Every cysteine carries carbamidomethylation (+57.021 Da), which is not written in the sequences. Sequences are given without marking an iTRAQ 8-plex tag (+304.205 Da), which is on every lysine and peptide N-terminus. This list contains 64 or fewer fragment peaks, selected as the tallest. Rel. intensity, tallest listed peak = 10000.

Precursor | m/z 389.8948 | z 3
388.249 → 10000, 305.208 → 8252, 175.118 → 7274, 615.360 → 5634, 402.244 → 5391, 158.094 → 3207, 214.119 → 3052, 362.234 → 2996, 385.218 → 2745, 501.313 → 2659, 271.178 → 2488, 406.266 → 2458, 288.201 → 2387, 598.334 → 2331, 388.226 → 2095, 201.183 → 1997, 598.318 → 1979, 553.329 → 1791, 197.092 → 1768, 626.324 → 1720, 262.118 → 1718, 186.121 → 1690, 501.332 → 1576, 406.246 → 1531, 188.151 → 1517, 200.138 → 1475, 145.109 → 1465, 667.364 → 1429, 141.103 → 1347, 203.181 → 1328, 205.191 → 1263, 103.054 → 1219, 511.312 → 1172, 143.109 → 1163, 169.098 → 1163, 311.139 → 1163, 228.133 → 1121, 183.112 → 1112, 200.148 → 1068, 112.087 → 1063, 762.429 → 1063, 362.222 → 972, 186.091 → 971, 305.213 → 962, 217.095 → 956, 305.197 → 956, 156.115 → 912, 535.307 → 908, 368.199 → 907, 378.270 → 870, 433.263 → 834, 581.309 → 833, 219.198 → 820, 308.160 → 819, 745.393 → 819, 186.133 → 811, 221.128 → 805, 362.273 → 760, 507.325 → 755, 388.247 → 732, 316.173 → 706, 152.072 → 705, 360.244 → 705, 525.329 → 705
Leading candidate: TFNVNLR (prob. 99%)
PTMs: only the fixed ones
Molecular formula: C45[13C]7H86N15[15N]O14
Intensity explained: 38%
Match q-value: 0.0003
Neutral mass: 1166.663 Da
Residues whose order the peaks leave open: none
Identified fragments:
m/z 112.087: imm(R-NH3)
m/z 158.094: y1-NH3
m/z 175.118: y1
m/z 271.178: y2-NH3
m/z 288.201: y2
m/z 305.213: cleaved tag
m/z 378.270: a1
m/z 385.218: y3-NH3
m/z 402.244: y3
m/z 406.266: b1
m/z 501.313: y4
m/z 525.329: a2
m/z 553.329: b2
m/z 598.334: y5-NH3
m/z 615.360: y5
m/z 667.364: b3
m/z 745.393: y6-NH3
m/z 762.429: y6

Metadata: Origin (species): Felis catus. Conditions of this sample: time: 7 days post-infection. Proteins were cut into peptides with trypsin. What were the spectra measured on? TripleTOF 5600.